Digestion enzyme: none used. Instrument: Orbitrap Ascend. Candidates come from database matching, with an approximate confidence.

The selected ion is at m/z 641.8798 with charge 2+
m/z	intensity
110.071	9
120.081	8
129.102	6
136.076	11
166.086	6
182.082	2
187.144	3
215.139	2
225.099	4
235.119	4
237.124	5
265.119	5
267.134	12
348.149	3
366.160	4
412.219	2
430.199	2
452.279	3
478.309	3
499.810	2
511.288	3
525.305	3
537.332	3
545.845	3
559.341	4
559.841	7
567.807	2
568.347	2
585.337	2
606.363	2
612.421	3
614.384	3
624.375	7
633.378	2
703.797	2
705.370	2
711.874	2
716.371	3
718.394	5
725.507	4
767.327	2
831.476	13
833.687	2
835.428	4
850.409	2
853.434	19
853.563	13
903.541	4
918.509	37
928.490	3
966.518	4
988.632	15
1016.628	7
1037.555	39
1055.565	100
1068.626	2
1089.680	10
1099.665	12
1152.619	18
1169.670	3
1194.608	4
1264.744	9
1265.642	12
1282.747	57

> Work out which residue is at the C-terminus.
Phenylalanine, written F.

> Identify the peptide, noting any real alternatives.
ITKRLLQYTF, probability 0.99

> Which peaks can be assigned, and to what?
ion	m/z
imm. F	120.081
imm. Y	136.076
y1	166.086
a2	187.144
b2	215.139
y2	267.134
y3	430.199
b8-18^2	499.810
b9^2	559.341
y9^2	585.337
b5	612.421
b6	725.507
b7	853.563
a8	988.632
b8	1016.628
y8	1068.626
b9-18	1099.665
y9	1169.670
parent	1282.747
Probably mixed in: MPHSIMRIDIA, 2+, precursor 642.33. Ions: b3 366.160, y6 718.394, y7 831.476, y8 918.509, y9 1055.565, y10 1152.619, b10 1194.608